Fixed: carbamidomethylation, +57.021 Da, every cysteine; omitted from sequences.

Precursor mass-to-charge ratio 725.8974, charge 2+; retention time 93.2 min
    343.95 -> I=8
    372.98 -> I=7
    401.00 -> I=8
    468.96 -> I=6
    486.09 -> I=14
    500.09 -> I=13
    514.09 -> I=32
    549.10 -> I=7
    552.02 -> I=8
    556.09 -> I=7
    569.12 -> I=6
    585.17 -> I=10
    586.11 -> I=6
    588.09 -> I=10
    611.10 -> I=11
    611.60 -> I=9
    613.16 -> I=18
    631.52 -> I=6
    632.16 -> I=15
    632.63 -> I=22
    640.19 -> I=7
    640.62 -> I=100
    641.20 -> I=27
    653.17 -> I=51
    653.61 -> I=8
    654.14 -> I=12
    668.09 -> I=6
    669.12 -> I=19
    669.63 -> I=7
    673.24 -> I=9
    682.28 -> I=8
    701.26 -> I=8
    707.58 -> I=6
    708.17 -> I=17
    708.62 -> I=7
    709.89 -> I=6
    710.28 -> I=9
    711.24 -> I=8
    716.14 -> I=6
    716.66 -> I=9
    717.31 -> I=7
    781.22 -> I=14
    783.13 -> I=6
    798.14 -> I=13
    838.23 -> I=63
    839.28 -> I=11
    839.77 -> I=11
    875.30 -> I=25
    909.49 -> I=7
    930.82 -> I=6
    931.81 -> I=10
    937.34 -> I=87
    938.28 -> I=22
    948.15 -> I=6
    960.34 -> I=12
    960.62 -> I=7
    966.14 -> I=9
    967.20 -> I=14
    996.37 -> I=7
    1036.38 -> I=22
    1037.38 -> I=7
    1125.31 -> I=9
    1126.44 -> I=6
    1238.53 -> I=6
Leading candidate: IGPFVVNAPMVLGH
Match confidence: high
Modifications: none | Share of listed intensity explained: 56% | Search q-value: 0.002 | Precursor neutral mass: 1449.780 Da | Peptide ends: one end was not made by the enzyme | Residues whose order the peaks leave open: P3-F4, N7-A8, M10-V11, G13-H14
What each peak is: y5 (556.09), y6 (653.17), y8 (838.23), y9 (937.34), y10 (1036.38), y12++ (640.62), y13++ (669.12), b5 (514.09), b6 (613.16), b8 (798.14), b11 (1125.31), b12 (1238.53), b7-NH3 (710.28), b8-NH3 (781.22), a5 (486.09), a6 (585.17), prec-H2O++ (716.66), y8 isotope (839.28), y9 isotope (938.28), y10 isotope (1037.38), b11 isotope (1126.44)

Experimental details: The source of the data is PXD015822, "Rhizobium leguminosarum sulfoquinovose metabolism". Organism(s): Rhizobium cf. leguminosarum. Conditions of this sample: material: whole cell lysate; treatment: sulfoquinovose. Protease for the digest: trypsin. The measurements used LTQ Orbitrap Elite as the mass spectrometer and CID for fragmentation. Fragment m/z values are accurate only to about 0.5.